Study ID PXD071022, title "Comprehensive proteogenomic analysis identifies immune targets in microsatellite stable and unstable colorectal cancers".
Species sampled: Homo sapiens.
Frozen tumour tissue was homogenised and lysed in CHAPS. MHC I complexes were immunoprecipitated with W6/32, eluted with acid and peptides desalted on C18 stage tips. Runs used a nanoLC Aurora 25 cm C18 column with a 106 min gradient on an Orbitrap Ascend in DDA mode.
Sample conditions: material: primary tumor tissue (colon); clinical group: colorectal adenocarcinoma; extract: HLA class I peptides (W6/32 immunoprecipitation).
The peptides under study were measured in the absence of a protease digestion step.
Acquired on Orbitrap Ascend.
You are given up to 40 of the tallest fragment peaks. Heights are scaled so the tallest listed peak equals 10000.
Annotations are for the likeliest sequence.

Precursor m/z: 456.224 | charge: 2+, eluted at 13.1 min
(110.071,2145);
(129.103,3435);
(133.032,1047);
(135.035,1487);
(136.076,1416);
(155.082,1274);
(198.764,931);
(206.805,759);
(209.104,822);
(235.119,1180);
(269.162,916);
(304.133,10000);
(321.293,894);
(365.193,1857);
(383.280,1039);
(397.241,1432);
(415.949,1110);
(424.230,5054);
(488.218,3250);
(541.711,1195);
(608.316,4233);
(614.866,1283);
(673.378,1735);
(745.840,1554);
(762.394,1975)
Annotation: {"110.071": "H immonium", "155.082": "int. PG", "209.104": "int. AH", "235.119": "int. HP", "269.162": "b3-H2O", "304.133": "y3", "424.230": "b4", "488.218": "y5", "608.316": "b6", "762.394": "b8"}
Leading candidate: SKAHPSPGM
Confidence: 90%
Elemental formula: C38H62N12O12S | Share of listed intensity explained: 59% | Bonds covered: 3 of 8 | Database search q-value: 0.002 | Protein: Terminal nucleotidyltransferase 4A (TENT4A, Q5XG87) | Position in protein: 554-562 | Protein's organism: Homo sapiens | Precursor neutral mass: 910.433 Da | Order not shown by the fragments: S1-H4, P5-S6, P7-G8